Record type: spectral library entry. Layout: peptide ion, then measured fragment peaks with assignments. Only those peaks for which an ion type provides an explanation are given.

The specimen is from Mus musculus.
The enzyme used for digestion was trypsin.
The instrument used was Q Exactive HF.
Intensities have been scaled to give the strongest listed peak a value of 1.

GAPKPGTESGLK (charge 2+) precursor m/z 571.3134
<pre>
(101.0713, 0.051) <a2>
(129.0662, 0.031) <b2>
(129.1023, 0.562) <y1-H2O>
(130.0862, 0.052) <y1-NH3>
(147.1127, 0.083) <y1>
(226.1189, 0.028) <b3>
(226.1549, 0.802) <internal-PK>
(260.1969, 0.012) <y2>
(317.2184, 0.012) <y3>
(394.7112, 0.090) <y8^2>
(404.2498, 0.055) <y4>
(458.7585, 0.059) <y9^2>
(507.2847, 0.201) <y10^2>
(542.8029, 0.012) <y11^2>
(691.3621, 0.052) <y7>
(770.4072, 0.043) <y8-H2O>
(788.4144, 1.000) <y8>
(882.4310, 0.029) <b10>
(916.5100, 0.049) <y9>
(995.5179, 0.021) <b11>
(1013.5615, 0.058) <y10>
</pre>
Match confidence: high

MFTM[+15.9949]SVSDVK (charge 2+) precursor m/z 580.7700
<pre>
(104.0532, 0.522) <imm M>
(120.0810, 0.406) <imm F>
(129.1024, 0.495) <y1-H2O>
(130.0865, 0.111) <y1-NH3>
(147.1129, 0.393) <y1>
(246.1811, 0.448) <y2>
(251.1212, 1.000) <a2>
(279.1157, 0.243) <b2>
(380.1632, 0.079) <b3>
(634.3425, 0.370) <y6>
(781.3829, 0.093) <y7>
(818.4214, 0.315) <y8-CH4SO>
(882.4228, 0.349) <y8>
(965.4990, 0.071) <y9-CH4SO>
</pre>
Match confidence: high

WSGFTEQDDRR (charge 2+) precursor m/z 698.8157
<pre>
(112.0870, 0.146) <imm R-NH3>
(159.0918, 1.000) <imm W>
(175.1193, 0.714) <y1>
(274.1175, 0.133) <b2>
(313.1294, 0.166) <b3-H2O>
(331.2191, 0.769) <y2>
(446.2466, 0.198) <y3>
(562.2595, 0.142) <y9^2>
(562.7585, 0.176) <y9^2 iso1>
(605.7745, 0.395) <y10^2>
(689.8097, 0.673) <precursor-H2O^2>
(690.3054, 0.988) <precursor-NH3^2>
(902.3937, 0.153) <y7-NH3>
(1193.5184, 0.146) <y10-NH3>
</pre>
Match confidence: high